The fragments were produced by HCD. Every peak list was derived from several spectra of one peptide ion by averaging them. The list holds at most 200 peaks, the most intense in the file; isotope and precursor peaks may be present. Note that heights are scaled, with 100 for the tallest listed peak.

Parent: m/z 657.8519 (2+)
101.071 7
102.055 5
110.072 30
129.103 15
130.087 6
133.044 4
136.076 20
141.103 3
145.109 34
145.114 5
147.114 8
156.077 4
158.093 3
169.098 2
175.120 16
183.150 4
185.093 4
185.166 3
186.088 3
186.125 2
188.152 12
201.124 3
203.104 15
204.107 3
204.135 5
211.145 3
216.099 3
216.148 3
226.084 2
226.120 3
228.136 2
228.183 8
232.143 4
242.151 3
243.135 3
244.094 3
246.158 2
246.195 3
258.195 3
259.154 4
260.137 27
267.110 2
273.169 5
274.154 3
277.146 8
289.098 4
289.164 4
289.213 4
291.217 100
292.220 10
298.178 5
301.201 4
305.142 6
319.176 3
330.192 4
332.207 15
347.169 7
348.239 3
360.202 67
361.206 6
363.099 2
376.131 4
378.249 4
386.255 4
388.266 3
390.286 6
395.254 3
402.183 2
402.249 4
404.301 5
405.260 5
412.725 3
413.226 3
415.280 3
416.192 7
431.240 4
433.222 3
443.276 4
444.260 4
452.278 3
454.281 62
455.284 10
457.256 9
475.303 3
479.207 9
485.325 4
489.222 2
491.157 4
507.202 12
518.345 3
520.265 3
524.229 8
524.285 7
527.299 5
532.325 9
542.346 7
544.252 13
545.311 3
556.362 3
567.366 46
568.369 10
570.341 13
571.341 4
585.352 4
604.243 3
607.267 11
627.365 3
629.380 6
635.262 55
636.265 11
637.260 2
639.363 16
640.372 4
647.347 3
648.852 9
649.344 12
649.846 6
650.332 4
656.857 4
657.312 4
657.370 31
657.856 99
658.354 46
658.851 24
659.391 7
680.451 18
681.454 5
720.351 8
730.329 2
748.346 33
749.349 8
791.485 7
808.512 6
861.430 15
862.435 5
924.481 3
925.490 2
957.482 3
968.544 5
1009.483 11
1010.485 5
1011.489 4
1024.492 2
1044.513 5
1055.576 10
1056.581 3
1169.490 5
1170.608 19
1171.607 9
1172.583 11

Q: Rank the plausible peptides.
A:
- [iTRAQ4plex]-DSC[Carbamidomethyl]QILYK[iTRAQ4plex] [0.99]

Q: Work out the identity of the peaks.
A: 291.217 = y1+, 657.856 = prec++, 454.281 = y2+, 635.262 = b4+, 658.354 = prec++ iso1, 567.366 = y3+, 145.109 = cleaved tag, 748.346 = b5+, 260.137 = b1+, 658.851 = prec++ iso2, 136.076 = immonium Y, 680.451 = y4+, 861.430 = b6+, 649.344 = prec-NH3++, 507.202 = b3+, 636.265 = b4+ iso1, 607.267 = a4+, 455.284 = y2+ iso1, 1055.576 = y7+, 292.220 = y1+ iso1, 568.369 = y3+ iso1, 648.852 = prec-H2O++, 479.207 = a3+, 720.351 = a5+, 749.349 = b5+ iso1, 347.169 = b2+, 791.485 = y5-NH3+, 101.071 = immonium Q, 808.512 = y5+, 649.846 = prec-NH3++ iso1, 968.544 = y6+, 862.435 = b6+ iso1, 681.454 = y4+ iso1, 232.143 = a1+, 376.131 = int. SC[Carbamidomethyl]Q, 133.044 = immonium C(cam), 289.098 = int. C[Carbamidomethyl]Q, 1056.581 = y7+ iso1, 242.151 = int. QI, 319.176 = a2+, 489.222 = int. SC[Carbamidomethyl]QI, 402.183 = int. C[Carbamidomethyl]QI, 637.260 = b4+ iso2, 1024.492 = b7+, 730.329 = b5-H2O+

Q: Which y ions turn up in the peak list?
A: y1, y2, y3, y4, y5, y6 and y7.